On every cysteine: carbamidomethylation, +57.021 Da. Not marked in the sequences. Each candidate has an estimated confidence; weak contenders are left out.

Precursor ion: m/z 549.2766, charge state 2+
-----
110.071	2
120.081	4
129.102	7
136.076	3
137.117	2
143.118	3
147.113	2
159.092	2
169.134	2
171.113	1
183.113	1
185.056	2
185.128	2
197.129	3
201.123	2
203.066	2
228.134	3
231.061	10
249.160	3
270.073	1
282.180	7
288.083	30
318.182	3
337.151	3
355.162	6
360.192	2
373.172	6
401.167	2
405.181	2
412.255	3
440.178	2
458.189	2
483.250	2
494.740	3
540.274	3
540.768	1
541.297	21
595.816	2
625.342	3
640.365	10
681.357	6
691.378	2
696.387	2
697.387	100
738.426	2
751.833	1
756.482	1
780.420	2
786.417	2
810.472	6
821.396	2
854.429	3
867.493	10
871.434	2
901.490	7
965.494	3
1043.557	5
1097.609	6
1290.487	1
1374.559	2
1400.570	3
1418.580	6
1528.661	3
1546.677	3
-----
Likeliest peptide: DDGLGVENLR[Label:13C(6)15N(4)], 99%
Elemental formula: C38[13C]6H74N10[15N]4O18
Calculated mass: 1096.5388 Da
Mass error: -0.2 ppm
From protein: Acetyl-CoA carboxylase 2 (ACACB, O00763)
Protein positions: 1900-1909
Protein's organism: Homo sapiens
Neutral mass: 1096.539 Da
Order not shown by the fragments: N8-L9
Fragment assignments: y6 697.387; b3 288.083; y4 541.297; b2 231.061; y8 867.493; y5 640.365; a4 373.172; y7 810.472; y3 412.255; p-H2O^2 540.274; y9-NH3 965.494; int(GL-CO) 143.118; int(NL) 228.134; y1 185.128; a2 203.066; b5 458.189; b4 401.167; y9-NH3^2 483.250; b5-H2O 440.178; b3-H2O 270.073; int(GL) 171.113; p-NH3^2 540.768

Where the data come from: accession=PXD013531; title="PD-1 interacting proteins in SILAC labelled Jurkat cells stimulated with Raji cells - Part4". This one is from Homo sapiens. The sample: strain: Jurkat T cells with heavy-labelled Raji B cells; material: PD-1-OST affinity-purified complexes from cell lysate; extract: Strep-Tactin affinity purification. Enzyme used for proteolysis: trypsin. Acquisition was done on Orbitrap Fusion Lumos. The software merged each recognised isotope cluster into one peak at charge 1.